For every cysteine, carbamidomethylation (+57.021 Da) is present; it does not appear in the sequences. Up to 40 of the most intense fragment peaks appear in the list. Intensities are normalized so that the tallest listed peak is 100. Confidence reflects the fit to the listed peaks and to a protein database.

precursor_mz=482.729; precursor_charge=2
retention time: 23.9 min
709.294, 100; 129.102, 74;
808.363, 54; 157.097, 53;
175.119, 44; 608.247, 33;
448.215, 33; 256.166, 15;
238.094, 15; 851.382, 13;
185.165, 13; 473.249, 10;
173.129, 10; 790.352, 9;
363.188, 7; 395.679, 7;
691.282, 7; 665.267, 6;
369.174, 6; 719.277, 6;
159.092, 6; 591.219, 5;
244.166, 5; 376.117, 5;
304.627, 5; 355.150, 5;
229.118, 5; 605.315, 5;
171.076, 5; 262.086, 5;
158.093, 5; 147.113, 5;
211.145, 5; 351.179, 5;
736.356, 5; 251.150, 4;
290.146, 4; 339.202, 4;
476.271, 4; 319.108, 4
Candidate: (+43.01)-IVTCGTDR
Assignment confidence: 99%
Formula: C37H65N13O15S | Share of listed intensity explained: 75% | From protein: Actin-related protein 2/3 complex subunit 1B (ARPC1B, O15143) | Position in protein: 67-74 | Stretches of unproven order: G5-T6
Matched peaks: a(1)+ at 129.10, b(1)+ at 157.10, y(1)-NH3+ at 158.09, y(1)+ at 175.12, b(2)+ at 256.17, int(TC) at 262.09, y(2)+ at 290.15, y(5)++ at 304.63, int(TCG) at 319.11, b(3)-H2O+ at 339.20, y(6)++ at 355.15, y(7)-H2O++ at 395.68, y(4)+ at 448.22, y(5)-NH3+ at 591.22, y(5)+ at 608.25, y(6)-H2O+ at 691.28, y(6)+ at 709.29, y(7)+ at 808.36

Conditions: The specimen is from Homo sapiens. Recorded for this sample: clinical group: histologically normal; time: adult; material: monocytes; extract: basic reversed-phase peptide fractionation; method: basic reversed-phase fractionation, LTQ Orbitrap Elite; fraction: 26. For digestion, trypsin was used. Acquired with HCD fragmentation.